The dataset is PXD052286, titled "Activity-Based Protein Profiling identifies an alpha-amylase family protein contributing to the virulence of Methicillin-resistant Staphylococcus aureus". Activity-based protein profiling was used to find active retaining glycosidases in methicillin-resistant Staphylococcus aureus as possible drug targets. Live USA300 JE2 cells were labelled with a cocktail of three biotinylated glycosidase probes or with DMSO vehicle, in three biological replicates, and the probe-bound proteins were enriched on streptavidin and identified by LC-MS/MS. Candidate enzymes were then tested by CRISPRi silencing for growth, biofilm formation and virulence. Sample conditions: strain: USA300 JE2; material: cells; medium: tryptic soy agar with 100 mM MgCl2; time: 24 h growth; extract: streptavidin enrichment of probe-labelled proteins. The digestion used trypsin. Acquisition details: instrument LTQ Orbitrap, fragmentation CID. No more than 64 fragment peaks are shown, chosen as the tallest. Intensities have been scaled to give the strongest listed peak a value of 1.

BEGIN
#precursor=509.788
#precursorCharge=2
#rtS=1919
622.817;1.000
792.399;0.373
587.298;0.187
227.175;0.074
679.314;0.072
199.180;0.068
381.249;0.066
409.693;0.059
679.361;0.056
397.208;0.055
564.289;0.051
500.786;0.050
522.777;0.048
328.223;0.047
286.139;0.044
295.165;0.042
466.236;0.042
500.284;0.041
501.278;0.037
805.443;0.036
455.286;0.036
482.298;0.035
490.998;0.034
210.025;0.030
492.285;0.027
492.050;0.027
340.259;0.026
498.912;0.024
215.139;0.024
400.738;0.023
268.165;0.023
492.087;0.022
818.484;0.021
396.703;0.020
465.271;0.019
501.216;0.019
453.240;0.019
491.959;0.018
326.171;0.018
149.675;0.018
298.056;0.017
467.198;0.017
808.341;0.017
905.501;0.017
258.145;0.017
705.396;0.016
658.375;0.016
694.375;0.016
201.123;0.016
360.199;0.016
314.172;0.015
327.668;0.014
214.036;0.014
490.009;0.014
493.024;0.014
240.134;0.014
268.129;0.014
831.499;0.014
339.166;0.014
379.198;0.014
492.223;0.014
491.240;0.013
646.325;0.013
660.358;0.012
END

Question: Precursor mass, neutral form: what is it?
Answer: 1017.561 Da, found by subtracting 1.00728 from the m/z and multiplying the difference by 2.

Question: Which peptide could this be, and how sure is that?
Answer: IILDGFANR (almost certain, 98%)

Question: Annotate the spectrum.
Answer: a2 199.180 | b2 227.175 | internal LDG 286.139 | b3 340.259 | y3 360.199 | y7^2 396.703 | y8^2 453.240 | b4 455.286 | precursor-18^2 500.786 | precursor-17^2 501.278 | y5 564.289 | y6 679.314 | y7 792.399

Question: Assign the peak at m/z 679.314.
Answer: The annotation at m/z 679.314 is y6, which stands for the last 6 residues (DGFANR), charge 1+.

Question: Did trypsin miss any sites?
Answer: Zero missed sites.

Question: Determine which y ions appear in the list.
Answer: y3, y5, y6, y7 and y8.